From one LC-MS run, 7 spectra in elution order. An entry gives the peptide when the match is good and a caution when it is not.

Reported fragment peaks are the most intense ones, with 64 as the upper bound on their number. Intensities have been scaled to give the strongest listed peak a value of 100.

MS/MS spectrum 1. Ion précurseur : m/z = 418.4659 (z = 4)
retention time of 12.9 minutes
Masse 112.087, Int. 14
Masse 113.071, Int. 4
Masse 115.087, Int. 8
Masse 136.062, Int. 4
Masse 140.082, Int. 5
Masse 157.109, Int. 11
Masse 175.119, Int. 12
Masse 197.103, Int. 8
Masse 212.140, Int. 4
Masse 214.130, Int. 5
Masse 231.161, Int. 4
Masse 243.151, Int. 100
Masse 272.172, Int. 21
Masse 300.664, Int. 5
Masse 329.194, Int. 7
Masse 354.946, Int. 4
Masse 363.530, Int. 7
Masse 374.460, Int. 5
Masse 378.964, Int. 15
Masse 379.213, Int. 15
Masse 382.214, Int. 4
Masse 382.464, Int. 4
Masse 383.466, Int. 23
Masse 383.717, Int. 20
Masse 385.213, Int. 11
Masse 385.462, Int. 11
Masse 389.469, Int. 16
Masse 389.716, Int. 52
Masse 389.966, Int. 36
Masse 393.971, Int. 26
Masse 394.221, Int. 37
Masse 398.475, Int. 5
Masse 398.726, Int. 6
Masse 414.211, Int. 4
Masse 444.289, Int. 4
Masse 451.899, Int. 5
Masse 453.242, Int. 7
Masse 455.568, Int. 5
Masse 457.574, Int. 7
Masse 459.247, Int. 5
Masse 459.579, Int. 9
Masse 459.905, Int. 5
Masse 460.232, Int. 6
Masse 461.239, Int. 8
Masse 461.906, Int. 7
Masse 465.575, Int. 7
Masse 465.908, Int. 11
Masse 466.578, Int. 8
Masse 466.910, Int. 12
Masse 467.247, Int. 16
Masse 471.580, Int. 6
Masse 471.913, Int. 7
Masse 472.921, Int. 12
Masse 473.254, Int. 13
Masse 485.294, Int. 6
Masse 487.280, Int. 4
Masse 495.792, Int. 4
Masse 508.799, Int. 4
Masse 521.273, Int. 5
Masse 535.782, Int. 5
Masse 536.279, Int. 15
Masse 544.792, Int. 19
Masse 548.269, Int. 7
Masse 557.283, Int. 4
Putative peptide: (tmtpro)-RASS(ph)REDGRPR
Reliability: tentative
Lower-ranked matches: (tmtpro)-RAS(ph)SREDGRPR (tentative)
The peaks do not settle the modification site.
Peaks accounted for under the best match: y1 175.12, y2 272.17, y4 485.29, y4^2+ 243.15, y5^2+ 300.66, b1^2+ 231.16, y1-H2O 157.11, b6-H3PO4^2+ 487.28, b7-H3PO4^2+ 544.79, precursor-H3PO4^4+ 393.97, precursor-NH3^4+ 414.21, R-NH3 immonium 112.09, precursor-H3PO4^4+ 13C 394.22

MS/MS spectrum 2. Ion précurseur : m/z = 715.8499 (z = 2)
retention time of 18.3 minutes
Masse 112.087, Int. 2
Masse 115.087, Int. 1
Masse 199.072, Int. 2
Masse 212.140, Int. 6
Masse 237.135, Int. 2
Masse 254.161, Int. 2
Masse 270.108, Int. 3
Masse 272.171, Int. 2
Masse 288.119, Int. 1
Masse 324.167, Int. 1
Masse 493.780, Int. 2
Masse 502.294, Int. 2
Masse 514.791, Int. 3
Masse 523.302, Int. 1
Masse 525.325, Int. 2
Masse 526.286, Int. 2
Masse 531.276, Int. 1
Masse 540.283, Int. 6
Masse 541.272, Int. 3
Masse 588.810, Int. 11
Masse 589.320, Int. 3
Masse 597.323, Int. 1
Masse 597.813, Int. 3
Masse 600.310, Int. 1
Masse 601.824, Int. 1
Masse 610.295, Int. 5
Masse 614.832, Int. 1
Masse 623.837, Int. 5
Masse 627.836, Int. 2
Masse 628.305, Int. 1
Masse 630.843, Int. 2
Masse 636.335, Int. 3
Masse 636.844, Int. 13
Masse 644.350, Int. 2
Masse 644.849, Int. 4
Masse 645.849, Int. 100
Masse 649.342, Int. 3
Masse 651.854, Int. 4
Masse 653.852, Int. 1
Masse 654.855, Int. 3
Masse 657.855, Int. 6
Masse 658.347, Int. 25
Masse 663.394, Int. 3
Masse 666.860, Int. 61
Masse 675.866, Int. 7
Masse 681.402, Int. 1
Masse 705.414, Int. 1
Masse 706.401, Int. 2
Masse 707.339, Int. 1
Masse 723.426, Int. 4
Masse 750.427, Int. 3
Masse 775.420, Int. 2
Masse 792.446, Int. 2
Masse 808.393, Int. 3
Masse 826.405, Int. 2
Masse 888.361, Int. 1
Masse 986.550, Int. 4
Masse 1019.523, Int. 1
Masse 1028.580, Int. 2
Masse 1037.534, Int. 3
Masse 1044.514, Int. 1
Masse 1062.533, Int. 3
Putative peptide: (ac)-SSAPRS(ph)PTPRPR
Reliability: fairly confident
Peaks accounted for: y2 272.17, y4 525.33, y6 723.43, b3 288.12, b5 541.27, y2-H2O 254.16, y6-H2O 705.41, y6-NH3 706.40, y7-H3PO4 792.45, y9-H3PO4^2+ 523.30, b2-H2O 199.07, b3-H2O 270.11, b6-H3PO4 610.30, b8-H3PO4 808.39, b8-H2O 888.36, b10-H3PO4^2+ 531.28, precursor-H3PO4^2+ 666.86, precursor-NH3^2+ 707.34, R-NH3 immonium 112.09

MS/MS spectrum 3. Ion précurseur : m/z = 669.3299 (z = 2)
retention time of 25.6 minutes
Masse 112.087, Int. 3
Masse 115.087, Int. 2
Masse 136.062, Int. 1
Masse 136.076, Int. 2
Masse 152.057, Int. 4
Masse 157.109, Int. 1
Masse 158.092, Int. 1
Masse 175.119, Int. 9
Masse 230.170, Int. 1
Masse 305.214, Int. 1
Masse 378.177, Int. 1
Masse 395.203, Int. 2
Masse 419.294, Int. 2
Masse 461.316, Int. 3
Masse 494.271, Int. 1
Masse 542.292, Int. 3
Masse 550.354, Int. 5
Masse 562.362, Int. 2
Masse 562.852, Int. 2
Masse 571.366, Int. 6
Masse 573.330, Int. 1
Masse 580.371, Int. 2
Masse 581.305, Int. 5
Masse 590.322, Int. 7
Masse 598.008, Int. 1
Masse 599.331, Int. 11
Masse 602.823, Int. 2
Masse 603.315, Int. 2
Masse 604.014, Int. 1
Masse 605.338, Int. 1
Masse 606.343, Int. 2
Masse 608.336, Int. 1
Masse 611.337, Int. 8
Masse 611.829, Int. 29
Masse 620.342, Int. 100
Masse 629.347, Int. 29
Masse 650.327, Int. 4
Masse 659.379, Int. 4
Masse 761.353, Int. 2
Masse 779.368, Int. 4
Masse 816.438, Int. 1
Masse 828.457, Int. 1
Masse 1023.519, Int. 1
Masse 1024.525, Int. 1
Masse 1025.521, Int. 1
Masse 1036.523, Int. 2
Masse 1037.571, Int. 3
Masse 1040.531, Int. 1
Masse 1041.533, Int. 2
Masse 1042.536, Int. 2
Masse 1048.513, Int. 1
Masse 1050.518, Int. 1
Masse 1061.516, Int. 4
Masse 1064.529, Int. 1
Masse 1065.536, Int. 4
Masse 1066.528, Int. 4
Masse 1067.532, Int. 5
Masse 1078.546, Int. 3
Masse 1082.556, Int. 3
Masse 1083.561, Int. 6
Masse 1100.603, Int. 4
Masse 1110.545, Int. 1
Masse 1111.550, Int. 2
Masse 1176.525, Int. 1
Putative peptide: (tmtpro)-RES(ph)SVGYR
Reliability: fairly confident
Peaks accounted for: y1 175.12, y3 395.20, y4 494.27, y5 581.31, b1 461.32, y1-H2O 157.11, y1-NH3 158.09, y3-NH3 378.18, y6-H3PO4 650.33, y7-H3PO4 779.37, b2-NH3 573.33, b3-H3PO4 659.38, a2 562.36, precursor-H3PO4^2+ 620.34, R-NH3 immonium 112.09, Y immonium 136.08, tag ion 305.21

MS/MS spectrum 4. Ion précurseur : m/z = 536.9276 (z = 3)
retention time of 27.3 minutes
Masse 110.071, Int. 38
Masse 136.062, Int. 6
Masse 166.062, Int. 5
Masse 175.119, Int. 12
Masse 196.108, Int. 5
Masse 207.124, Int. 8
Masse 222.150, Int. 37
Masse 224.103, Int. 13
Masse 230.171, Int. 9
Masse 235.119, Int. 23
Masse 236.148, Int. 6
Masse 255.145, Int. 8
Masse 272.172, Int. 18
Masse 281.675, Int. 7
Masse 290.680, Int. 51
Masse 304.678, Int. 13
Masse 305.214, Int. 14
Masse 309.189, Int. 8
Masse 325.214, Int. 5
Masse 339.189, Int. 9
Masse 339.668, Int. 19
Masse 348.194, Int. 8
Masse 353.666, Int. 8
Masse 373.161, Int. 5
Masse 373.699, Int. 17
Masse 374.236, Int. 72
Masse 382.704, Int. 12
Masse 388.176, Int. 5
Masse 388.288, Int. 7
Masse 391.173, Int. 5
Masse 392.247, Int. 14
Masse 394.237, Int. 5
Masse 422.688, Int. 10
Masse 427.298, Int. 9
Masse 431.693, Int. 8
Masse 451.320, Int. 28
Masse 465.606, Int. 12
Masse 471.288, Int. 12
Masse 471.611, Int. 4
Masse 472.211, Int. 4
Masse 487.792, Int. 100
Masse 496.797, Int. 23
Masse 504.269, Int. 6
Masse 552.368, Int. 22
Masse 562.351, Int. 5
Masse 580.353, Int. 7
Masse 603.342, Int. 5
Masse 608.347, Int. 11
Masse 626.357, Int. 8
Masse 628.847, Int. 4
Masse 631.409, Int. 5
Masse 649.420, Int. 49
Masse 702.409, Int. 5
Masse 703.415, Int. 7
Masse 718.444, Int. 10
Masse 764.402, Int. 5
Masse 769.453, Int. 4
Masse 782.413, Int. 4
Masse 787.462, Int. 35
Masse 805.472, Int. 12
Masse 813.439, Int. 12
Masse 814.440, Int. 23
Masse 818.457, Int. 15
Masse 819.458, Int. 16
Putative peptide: (tmtpro)-S(ph)PHSS(ph)PTK(tmtpro)
Reliability: fairly confident
Lower-ranked matches: (tmtpro)-S(ph)PHS(ph)SPTK(tmtpro) (doubtful)
The peaks do not settle the modification site.
Peaks accounted for under the best match: y1 451.32, y2 552.37, y3 649.42, y3^2+ 325.21, b1 472.21, b3^2+ 353.67, y3-H2O 631.41, y4-H3PO4 718.44, y5-H3PO4 805.47, b2-H3PO4 471.29, b3-H3PO4 608.35, b3-H3PO4^2+ 304.68, b4-H3PO4^2+ 348.19, b4-H2O^2+ 388.18, b5-H3PO4^2+ 431.69, precursor-H3PO4^3+ 504.27, H immonium 110.07, tag ion 305.21

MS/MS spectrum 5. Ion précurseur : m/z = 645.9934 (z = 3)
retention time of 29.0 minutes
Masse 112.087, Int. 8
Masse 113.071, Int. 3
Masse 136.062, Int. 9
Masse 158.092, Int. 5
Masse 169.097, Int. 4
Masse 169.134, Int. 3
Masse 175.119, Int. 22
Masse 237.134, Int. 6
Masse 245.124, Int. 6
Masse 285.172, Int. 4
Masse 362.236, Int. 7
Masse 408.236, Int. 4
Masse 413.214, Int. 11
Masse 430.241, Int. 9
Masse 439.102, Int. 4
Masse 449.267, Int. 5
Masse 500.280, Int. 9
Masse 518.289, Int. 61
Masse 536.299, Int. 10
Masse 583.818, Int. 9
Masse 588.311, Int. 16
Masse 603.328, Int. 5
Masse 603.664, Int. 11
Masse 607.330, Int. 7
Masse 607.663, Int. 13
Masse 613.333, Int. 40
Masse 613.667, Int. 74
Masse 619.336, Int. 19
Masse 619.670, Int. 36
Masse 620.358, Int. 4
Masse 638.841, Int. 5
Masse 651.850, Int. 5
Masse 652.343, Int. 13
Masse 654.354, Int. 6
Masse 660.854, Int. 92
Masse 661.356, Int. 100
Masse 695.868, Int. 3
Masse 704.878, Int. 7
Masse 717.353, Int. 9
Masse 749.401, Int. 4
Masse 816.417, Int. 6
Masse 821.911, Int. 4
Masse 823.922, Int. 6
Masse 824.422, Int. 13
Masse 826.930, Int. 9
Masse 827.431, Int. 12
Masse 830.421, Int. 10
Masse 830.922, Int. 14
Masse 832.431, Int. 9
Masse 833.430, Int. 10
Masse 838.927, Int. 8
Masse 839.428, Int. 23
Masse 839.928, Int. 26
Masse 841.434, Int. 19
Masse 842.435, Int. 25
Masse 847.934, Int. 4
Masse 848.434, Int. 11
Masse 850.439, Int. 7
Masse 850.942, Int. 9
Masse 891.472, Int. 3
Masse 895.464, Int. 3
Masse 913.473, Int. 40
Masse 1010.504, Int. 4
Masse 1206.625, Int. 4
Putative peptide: (tmtpro)-GSS(ph)PGPRPVEGTPASR
Reliability: confident
Peaks accounted for: y1 175.12, y4 430.24, y6 588.31, y7 717.35, y8 816.42, y9 913.47, y11^2+ 583.82, y13^2+ 660.85, b1 362.24, b2 449.27, y1-NH3 158.09, y2-NH3 245.12, y4-NH3 413.21, y9-H2O 895.46, y12-NH3 1206.63, y12-H2O^2+ 603.33, y13-H2O^2+ 651.85, y13-NH3^2+ 652.34, b3-H3PO4 518.29, b11-H3PO4^2+ 654.35, b12-H3PO4^2+ 704.88, precursor-H3PO4^3+ 613.33, int(PA) 169.10, int(PGPR) 408.24, R-NH3 immonium 112.09, precursor-H3PO4^3+ 13C 613.67, y13^2+ 13C 661.36

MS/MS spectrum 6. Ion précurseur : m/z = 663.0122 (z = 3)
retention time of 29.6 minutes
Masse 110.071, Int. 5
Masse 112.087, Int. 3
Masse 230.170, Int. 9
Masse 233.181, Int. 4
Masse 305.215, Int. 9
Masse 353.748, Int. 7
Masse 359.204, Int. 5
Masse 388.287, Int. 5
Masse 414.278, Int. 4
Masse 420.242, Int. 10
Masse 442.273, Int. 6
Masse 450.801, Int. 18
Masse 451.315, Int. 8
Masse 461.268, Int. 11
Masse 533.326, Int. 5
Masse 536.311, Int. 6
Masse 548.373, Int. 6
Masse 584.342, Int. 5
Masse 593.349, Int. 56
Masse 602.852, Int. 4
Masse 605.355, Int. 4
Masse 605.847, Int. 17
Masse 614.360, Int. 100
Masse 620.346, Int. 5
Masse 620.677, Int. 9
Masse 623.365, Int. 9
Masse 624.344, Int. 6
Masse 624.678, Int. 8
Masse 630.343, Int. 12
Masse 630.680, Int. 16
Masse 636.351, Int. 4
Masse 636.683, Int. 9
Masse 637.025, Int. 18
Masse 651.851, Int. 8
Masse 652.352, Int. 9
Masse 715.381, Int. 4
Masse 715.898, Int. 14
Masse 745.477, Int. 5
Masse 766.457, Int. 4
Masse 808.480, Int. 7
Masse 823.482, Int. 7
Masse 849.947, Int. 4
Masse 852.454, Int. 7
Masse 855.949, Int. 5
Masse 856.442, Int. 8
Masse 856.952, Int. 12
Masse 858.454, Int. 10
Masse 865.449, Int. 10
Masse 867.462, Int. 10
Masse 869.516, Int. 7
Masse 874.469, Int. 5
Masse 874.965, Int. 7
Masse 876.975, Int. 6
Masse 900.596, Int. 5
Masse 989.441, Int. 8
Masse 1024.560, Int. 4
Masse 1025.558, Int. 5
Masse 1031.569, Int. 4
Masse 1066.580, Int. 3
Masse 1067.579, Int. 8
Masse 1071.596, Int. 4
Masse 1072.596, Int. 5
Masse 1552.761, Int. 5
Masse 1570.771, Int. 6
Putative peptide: (tmtpro)-HSC(cam)SGSS(ph)PPRVK(tmtpro)
Reliability: tentative
Lower-ranked matches: (tmtpro)-HS(ph)C(cam)SGSSPPRVK(tmtpro) (doubtful); (tmtpro)-HSC(cam)S(ph)GSSPPRVK(tmtpro) (doubtful); (tmtpro)-HSC(cam)SGS(ph)SPPRVK(tmtpro) (doubtful)
The peaks do not settle the modification site.
Peaks accounted for under the best match: y1 451.32, y3^2+ 353.75, y5 900.60, y5^2+ 450.80, b1 442.27, b7-H3PO4 989.44, a1 414.28, precursor-H3PO4^3+ 630.34, H immonium 110.07, R-NH3 immonium 112.09, tag ion 305.22, precursor-H3PO4^3+ 13C 630.68

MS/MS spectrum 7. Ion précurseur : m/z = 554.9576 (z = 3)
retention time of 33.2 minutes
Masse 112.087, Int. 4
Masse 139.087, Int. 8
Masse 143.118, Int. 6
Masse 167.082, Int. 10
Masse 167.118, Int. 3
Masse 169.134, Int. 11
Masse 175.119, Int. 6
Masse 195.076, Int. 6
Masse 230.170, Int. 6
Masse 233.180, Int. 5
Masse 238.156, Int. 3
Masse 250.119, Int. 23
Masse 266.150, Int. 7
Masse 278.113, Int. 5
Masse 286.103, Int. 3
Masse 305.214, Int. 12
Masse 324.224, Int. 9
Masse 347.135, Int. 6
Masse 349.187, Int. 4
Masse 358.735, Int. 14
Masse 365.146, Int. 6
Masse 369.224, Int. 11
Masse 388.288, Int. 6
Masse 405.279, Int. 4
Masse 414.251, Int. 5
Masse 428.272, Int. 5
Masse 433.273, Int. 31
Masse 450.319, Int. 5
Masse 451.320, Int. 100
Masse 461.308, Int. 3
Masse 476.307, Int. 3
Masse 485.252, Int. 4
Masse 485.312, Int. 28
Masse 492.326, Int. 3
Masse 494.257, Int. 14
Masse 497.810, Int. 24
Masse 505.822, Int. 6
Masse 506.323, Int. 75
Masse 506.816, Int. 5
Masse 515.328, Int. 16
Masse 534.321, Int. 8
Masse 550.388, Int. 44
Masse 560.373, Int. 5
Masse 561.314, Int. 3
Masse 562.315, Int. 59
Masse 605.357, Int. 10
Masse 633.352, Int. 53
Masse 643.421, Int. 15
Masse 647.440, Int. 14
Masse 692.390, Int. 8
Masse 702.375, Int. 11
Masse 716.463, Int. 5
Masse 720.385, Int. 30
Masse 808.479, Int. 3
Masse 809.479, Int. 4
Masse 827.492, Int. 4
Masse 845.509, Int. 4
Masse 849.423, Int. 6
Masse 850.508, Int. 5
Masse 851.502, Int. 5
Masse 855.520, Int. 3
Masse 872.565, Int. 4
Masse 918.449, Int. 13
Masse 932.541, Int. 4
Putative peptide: (tmtpro)-QEASES(ph)PVK(tmtpro)
Reliability: confident
Peaks accounted for: y1 451.32, y2 550.39, y3 647.44, y3^2+ 324.22, b1 433.27, b2 562.32, b3 633.35, b4 720.39, b5 849.42, y4-H3PO4 716.46, y4-H3PO4^2+ 358.74, y5-H3PO4 845.51, y6-H3PO4 932.54, b4-H2O 702.38, b6-H3PO4 918.45, a1 405.28, a2 534.32, a3 605.36, a4 692.39, tag ion 305.21

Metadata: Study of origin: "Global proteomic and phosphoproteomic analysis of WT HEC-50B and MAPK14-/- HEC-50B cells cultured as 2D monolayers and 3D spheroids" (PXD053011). Sample: Homo sapiens. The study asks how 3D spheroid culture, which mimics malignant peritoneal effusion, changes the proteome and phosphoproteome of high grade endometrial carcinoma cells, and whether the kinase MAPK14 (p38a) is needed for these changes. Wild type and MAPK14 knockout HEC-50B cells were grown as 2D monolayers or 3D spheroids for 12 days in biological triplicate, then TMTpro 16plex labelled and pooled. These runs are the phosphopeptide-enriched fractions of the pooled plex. The sample: strain: HEC-50B; material: cells; time: 12 days culture; extract: phosphopeptides (Fe-NTA enrichment); mixed conditions: wild type and MAPK14 knockout, 2D monolayer and 3D spheroid; fraction: 1. Digest: trypsin. The measurements used Orbitrap Exploris 480 as the mass spectrometer and HCD for fragmentation.